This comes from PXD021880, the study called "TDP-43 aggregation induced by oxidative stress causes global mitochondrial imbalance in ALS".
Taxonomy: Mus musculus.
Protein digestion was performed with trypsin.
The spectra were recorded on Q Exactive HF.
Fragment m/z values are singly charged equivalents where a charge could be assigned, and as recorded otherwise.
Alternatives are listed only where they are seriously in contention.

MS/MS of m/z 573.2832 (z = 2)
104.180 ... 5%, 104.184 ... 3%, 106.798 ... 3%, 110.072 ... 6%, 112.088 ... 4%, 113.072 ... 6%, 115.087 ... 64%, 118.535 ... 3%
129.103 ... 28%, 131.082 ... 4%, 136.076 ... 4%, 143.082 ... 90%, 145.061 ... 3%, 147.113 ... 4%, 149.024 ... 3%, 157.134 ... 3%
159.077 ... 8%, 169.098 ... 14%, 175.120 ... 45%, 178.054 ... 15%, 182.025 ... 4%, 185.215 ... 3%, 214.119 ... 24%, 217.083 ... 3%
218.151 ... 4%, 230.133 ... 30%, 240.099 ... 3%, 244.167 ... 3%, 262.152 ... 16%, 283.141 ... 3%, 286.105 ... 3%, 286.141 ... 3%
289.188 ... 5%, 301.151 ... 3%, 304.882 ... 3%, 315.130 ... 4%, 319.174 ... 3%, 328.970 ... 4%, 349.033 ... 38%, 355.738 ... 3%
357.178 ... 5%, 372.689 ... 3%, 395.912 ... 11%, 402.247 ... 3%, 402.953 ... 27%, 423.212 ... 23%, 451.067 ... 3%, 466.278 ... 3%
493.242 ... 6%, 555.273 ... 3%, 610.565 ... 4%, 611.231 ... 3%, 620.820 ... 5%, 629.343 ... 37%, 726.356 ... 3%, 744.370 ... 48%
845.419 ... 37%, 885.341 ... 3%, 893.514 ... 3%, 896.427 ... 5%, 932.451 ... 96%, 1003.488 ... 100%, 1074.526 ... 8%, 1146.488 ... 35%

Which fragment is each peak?
112.09 [R-NH3 immonium], 115.09 [a2], 131.08 [int(AS-CO)], 136.08 [Y immonium], 143.08 [b2], 159.08 [int(AS)], 175.12 [y1], 214.12 [b3], 217.08 [int(TD)], 283.14 [b4-H2O], 301.15 [b4], 372.69 [y5++], 423.21 [y6++], 466.28 [y3], 493.24 [y8-H2O++], 629.34 [y4], 726.36 [y5-H2O], 744.37 [y5], 845.42 [y6], 932.45 [y7], 1003.49 [y8], 1074.53 [y9]

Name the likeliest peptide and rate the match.
AAASTDYYKR
Est. probability: 0.99

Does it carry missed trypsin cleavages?
1; cleavage was missed after K9.

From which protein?
Pyruvate dehydrogenase E1 component subunit alpha, somatic form, mitochondrial (Pdha1, P35486), residues 236 to 245.

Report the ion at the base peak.
It is y8 at m/z 1003.488: the last 8 residues (ASTDYYKR), charge 1+.